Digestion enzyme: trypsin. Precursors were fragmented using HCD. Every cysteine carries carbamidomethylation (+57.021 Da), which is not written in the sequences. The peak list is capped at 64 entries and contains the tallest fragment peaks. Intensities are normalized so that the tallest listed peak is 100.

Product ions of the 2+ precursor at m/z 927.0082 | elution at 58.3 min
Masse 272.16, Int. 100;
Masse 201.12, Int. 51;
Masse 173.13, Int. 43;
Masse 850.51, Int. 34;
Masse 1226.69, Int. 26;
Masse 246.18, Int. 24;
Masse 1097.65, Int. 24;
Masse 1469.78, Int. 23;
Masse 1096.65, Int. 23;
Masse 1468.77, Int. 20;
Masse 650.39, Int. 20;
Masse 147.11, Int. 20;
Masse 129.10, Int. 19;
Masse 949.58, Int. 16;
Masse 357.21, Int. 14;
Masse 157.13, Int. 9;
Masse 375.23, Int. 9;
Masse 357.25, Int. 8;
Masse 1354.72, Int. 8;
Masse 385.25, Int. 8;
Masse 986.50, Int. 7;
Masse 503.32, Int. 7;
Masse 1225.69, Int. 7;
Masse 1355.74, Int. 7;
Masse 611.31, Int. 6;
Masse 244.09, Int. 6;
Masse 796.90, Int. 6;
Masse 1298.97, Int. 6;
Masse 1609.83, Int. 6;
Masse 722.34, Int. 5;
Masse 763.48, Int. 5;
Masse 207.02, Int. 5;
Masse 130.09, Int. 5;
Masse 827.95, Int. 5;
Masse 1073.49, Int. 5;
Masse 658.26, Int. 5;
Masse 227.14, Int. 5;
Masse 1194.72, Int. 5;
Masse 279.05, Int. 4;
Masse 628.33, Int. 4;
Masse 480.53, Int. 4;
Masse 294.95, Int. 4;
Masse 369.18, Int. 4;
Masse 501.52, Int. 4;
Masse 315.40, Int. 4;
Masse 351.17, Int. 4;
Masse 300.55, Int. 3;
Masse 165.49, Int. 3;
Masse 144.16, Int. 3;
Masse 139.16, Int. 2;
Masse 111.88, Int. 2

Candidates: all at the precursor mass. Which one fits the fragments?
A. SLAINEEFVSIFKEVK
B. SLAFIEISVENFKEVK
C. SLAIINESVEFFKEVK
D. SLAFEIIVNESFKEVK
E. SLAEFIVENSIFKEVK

SLAINEEFVSIFKEVK, choice A. Number of matched b and y ions: 16 for A, 7 for B, 9 for C, 7 for D and 9 for E.

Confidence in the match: 99%
Identified fragments:
y1-H2O	129.10
y1-NH3	130.09
y1	147.11
a2	173.13
b2	201.12
int(NE)	244.09
y2	246.18
b3	272.16
y3-H2O	357.21
a4	357.25
y3	375.23
b4	385.25
y4	503.32
b6	628.33
y5	650.39
y6	763.48
y7	850.51
y8	949.58
y9	1096.65
y9 13C	1097.65
y10	1225.69
y11	1354.72
y12	1468.77
y12 13C	1469.78